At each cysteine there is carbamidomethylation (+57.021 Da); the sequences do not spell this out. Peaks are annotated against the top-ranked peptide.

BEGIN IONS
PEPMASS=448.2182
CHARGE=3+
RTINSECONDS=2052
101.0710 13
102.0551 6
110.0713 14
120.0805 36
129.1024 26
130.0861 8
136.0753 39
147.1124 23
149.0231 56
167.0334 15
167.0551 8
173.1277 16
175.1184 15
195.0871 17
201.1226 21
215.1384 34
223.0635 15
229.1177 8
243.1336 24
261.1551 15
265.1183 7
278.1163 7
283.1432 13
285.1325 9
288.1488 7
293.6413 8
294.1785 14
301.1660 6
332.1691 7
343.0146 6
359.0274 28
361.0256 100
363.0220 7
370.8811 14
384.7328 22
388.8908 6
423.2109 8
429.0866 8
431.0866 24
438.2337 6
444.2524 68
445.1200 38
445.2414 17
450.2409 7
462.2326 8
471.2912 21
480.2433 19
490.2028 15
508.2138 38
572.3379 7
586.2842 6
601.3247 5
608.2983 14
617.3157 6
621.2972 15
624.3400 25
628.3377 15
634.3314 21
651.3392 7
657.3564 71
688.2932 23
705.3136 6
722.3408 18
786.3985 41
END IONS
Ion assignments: [(147.11, "y1+ +K"), (294.18, "y2+ +F"), (480.24, "y4+ +GE"), (608.30, "y5+ +Q"), (722.34, "y6+ +N"), (195.09, "b2+ +GH"), (508.21, "b5+ +PDT"), (621.30, "b6+ +L"), (129.10, "y1-H2O+"), (130.09, "y1-NH3+"), (462.23, "y4-H2O+"), (705.31, "y6-NH3+"), (490.20, "b5-H2O+"), (101.07, "imm Q"), (102.06, "imm E"), (110.07, "imm H"), (120.08, "imm F")]
Leading candidate: GHPDTLNQGEFK - 99%
Modifications: none
Formula: C58H87N17O20
Calculated monoisotopic mass: 1341.6313 Da
Intensity explained: 24%
Residues whose order the peaks leave open: G1-H2, P3-T5, G9-E10

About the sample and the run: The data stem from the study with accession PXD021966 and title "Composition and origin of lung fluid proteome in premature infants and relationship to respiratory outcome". The biological material was derived from Homo sapiens. The sample: material: tracheal aspirate; clinical group: intubated premature infant with lung injury. Enzyme: trypsin. The measurements used Q Exactive as the mass spectrometer and HCD for fragmentation.